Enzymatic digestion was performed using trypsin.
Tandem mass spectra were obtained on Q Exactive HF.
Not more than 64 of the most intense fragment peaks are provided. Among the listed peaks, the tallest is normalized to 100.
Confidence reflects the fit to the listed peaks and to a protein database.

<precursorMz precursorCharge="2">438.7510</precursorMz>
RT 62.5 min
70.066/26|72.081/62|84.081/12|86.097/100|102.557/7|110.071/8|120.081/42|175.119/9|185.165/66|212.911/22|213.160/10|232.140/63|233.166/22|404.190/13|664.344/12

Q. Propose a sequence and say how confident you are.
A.
1. VLFLGDGR: high, 85%
2. VIFLGDGR: very low, 10%

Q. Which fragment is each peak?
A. 175.119 y_1, 232.140 y_2, 404.190 y_4, 664.344 y_6, 213.160 b_2, 185.165 a_2, 72.081 imm(V), 86.097 imm(L/I), 120.081 imm(F)

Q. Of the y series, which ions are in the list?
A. y1, y2, y4 and y6.

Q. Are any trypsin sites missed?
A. Count: 0.